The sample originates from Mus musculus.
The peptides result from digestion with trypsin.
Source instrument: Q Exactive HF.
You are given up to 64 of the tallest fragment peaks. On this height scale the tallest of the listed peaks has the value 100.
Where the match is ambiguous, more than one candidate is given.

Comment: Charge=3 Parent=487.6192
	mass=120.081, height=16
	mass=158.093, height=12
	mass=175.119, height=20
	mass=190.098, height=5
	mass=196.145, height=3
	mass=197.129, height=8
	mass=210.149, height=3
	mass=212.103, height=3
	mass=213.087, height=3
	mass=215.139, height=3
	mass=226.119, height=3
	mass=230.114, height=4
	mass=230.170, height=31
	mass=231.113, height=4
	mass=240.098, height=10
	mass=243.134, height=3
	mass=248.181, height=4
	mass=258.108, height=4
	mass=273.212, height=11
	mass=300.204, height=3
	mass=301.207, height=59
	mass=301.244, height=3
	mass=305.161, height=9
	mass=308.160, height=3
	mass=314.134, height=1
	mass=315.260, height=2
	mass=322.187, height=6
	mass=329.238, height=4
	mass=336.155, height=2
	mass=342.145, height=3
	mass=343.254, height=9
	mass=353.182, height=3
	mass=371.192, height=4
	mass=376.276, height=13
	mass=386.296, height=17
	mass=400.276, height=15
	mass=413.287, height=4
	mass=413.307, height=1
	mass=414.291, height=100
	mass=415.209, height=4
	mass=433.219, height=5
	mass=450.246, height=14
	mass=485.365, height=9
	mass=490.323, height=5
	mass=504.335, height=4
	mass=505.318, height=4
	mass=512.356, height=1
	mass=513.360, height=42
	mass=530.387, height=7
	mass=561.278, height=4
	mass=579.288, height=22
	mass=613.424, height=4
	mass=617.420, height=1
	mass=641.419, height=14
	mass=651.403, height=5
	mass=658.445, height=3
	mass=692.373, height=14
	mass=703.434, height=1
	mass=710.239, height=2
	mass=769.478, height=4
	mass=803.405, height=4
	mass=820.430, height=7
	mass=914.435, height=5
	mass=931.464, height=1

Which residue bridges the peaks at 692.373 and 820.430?
The gap amounts to 128.057; the matching residue is glutamine (Q) at residue mass 128.059.

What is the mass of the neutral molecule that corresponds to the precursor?
First m/z − 1.00728, then × 3: 1459.836 Da.

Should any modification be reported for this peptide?
Yes. Modification list: a TMT 6/10/11-plex tag on the N-terminus.

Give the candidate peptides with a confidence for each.
[TMT6plex]-ALVQQLEQFR
Reliability: 99%

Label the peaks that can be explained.
175.119,y1
322.187,y2
450.246,y3
579.288,y4
692.373,y5
820.430,y6
301.207,b1
414.291,b2
513.360,b3
641.419,b4
769.478,b5
158.093,y1-NH3
305.161,y2-NH3
433.219,y3-NH3
561.278,y4-H2O
803.405,y6-NH3
931.464,y7-NH3
273.212,a1
386.296,a2
485.365,a3
613.424,a4
215.139,internal-LE-CO
230.114,internal-EQ-CO
240.098,internal-EQ-H2O
243.134,internal-LE
258.108,internal-EQ
353.182,internal-QLE-H2O
371.192,internal-QLE
120.081,immonium F
230.170,cleaved tag

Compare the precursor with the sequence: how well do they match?
Computed m/z 487.6189, giving +0.5 ppm error.